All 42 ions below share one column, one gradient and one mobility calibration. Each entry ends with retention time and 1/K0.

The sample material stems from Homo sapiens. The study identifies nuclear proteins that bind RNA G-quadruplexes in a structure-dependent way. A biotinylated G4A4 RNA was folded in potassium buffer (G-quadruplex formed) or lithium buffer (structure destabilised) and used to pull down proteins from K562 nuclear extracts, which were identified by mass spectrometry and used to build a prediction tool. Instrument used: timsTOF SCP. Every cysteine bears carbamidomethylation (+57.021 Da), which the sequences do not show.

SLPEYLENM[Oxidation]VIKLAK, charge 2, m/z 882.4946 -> 1/K0 1.170, RT 37.1 min
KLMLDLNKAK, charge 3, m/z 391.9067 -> 1/K0 0.713, RT 16.6 min
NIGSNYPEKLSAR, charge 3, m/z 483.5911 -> 1/K0 0.804, RT 16.4 min
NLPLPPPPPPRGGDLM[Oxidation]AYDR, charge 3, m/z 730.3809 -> 1/K0 0.888, RT 24.8 min
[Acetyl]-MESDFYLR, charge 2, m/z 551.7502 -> 1/K0 0.879, RT 36.2 min
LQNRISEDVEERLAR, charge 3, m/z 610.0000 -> 1/K0 0.872, RT 21.7 min
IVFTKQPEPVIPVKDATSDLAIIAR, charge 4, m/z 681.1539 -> 1/K0 0.986, RT 32.3 min
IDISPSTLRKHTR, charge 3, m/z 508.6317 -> 1/K0 0.785, RT 14.6 min
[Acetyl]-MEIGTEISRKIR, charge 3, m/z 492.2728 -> 1/K0 0.772, RT 28.1 min
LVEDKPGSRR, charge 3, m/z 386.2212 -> 1/K0 0.691, RT 5.4 min
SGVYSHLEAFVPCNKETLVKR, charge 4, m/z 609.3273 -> 1/K0 0.844, RT 25.0 min
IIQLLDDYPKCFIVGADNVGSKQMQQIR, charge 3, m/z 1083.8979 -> 1/K0 1.227, RT 35.3 min
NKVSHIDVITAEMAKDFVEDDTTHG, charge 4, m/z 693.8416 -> 1/K0 0.990, RT 31.6 min
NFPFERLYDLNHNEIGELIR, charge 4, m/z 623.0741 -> 1/K0 0.833, RT 39.3 min
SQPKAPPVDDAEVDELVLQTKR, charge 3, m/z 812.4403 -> 1/K0 1.014, RT 26.3 min
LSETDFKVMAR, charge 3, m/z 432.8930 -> 1/K0 0.741, RT 21.5 min
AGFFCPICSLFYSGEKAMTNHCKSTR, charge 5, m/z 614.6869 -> 1/K0 0.856, RT 37.2 min
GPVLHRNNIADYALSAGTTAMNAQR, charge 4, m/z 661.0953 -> 1/K0 0.959, RT 28.2 min
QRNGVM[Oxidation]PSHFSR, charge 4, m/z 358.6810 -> 1/K0 0.704, RT 8.3 min
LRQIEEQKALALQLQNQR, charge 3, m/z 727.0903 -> 1/K0 0.919, RT 21.1 min
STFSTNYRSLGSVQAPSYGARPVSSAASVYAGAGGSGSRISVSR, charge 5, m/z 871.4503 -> 1/K0 1.106, RT 25.3 min
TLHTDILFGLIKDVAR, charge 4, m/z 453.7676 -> 1/K0 0.772, RT 40.9 min
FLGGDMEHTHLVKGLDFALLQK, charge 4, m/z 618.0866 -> 1/K0 0.943, RT 32.3 min
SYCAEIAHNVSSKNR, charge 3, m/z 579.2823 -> 1/K0 0.827, RT 14.4 min
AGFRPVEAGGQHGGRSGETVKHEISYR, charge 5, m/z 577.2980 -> 1/K0 0.879, RT 13.2 min
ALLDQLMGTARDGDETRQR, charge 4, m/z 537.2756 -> 1/K0 0.822, RT 28.8 min
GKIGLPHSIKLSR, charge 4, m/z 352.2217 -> 1/K0 0.697, RT 17.3 min
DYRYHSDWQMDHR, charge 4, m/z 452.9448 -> 1/K0 0.726, RT 16.4 min
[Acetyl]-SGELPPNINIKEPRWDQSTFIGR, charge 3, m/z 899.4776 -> 1/K0 0.975, RT 32.4 min
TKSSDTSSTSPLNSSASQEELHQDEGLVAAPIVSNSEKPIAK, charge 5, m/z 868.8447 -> 1/K0 1.078, RT 26.2 min
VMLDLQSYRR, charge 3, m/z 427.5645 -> 1/K0 0.741, RT 22.6 min
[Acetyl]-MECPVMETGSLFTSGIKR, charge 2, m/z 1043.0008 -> 1/K0 1.248, RT 39.1 min
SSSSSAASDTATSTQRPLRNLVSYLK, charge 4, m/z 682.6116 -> 1/K0 0.912, RT 27.8 min
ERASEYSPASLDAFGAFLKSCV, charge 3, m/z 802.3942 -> 1/K0 0.929, RT 41.8 min
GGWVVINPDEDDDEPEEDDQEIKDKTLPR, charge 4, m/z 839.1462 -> 1/K0 1.018, RT 27.4 min
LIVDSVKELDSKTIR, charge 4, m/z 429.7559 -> 1/K0 0.780, RT 23.4 min
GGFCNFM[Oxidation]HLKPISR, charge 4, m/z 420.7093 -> 1/K0 0.735, RT 20.5 min
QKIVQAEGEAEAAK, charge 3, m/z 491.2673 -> 1/K0 0.836, RT 11.5 min
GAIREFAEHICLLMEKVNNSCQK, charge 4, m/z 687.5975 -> 1/K0 0.906, RT 39.1 min
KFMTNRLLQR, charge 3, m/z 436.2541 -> 1/K0 0.725, RT 16.6 min
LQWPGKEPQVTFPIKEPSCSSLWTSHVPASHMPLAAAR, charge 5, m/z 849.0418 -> 1/K0 1.072, RT 31.7 min
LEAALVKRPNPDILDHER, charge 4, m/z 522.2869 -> 1/K0 0.848, RT 27.2 min